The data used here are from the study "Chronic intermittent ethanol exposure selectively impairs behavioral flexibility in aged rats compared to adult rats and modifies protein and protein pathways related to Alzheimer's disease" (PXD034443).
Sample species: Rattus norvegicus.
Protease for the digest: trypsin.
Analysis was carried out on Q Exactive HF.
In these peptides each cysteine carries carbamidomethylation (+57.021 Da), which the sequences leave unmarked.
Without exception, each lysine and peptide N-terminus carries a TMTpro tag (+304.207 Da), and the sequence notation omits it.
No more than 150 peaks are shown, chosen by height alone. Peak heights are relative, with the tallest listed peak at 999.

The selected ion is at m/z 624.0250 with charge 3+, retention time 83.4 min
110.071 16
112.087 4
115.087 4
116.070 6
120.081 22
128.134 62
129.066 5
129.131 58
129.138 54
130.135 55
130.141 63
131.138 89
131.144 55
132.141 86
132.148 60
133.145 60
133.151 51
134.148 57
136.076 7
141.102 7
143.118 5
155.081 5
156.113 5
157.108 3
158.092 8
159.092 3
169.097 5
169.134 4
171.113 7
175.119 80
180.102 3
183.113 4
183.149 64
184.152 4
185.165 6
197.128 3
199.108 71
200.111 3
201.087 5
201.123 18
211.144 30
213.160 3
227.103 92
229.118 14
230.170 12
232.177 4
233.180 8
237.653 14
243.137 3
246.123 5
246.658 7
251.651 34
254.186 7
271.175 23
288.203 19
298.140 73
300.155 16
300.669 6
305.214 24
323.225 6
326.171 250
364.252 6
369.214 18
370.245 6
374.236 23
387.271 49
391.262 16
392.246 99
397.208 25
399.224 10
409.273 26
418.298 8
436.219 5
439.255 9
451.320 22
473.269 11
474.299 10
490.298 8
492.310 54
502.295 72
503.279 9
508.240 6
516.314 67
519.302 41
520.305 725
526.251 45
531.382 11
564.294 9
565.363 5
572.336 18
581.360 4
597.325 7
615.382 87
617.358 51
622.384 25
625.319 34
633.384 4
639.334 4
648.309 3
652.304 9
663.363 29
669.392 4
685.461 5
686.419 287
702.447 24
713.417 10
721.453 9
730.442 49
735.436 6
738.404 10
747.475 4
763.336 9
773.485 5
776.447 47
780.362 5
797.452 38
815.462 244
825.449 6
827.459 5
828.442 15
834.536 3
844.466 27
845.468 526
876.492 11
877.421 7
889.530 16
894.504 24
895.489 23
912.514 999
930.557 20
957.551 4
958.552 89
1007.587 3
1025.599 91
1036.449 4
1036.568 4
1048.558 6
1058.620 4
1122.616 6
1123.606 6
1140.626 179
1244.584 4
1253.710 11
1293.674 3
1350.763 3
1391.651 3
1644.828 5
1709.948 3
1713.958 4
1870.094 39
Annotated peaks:
175.119 → y1
288.203 → y2
387.271 → y3
516.314 → y4
615.382 → y5
686.419 → y6
815.462 → y7
912.514 → y8
1025.599 → y9
1140.626 → y10
1253.710 → y11
1350.763 → y12
392.246 → b1
520.305 → b2
617.358 → b3
730.442 → b4
845.468 → b5
958.552 → b6
157.108 → y1-H2O
158.092 → y1-NH3
271.175 → y2-NH3
370.245 → y3-NH3
669.392 → y6-NH3
797.452 → y7-H2O
894.504 → y8-H2O
895.489 → y8-NH3
1007.587 → y9-H2O
1122.616 → y10-H2O
1123.606 → y10-NH3
502.295 → b2-H2O
503.279 → b2-NH3
713.417 → b4-NH3
827.459 → b5-H2O
828.442 → b5-NH3
364.252 → a1
492.310 → a2
702.447 → a4
930.557 → a6
143.118 → internal-AV-CO
171.113 → internal-AV
183.149 → internal-PL-CO
185.165 → internal-VI-CO
199.108 → internal-PE-CO
201.087 → internal-EA
201.123 → internal-LD-CO
211.144 → internal-PL
213.160 → internal-VI
227.103 → internal-PE
229.118 → internal-LD
298.140 → internal-PEA
300.155 → internal-EAV
326.171 → internal-PLD
397.208 → internal-PEAV
399.224 → internal-AVEV
439.255 → internal-PLDL
526.251 → internal-PEAVE
625.319 → internal-PEAVEV
112.087 → immonium R-NH3
305.214 → tag ion
128.134 → reporter ion
129.131 → reporter ion
129.138 → reporter ion
130.135 → reporter ion
130.141 → reporter ion
131.138 → reporter ion
131.144 → reporter ion
132.141 → reporter ion
132.148 → reporter ion
133.145 → reporter ion
133.151 → reporter ion
134.148 → reporter ion
184.152 → internal-PL-CO 13C
200.111 → internal-PE-CO 13C
Interpretation: SQPLDLPEAVEVIR (prob. 99%)
Modified residues: only the fixed ones; Calculated monoisotopic mass: 1869.0532 Da; Cleavages seen: 13 of 13; Observed mass: 1869.053 Da; Termini: one end was not made by the enzyme; Order taken from the database: none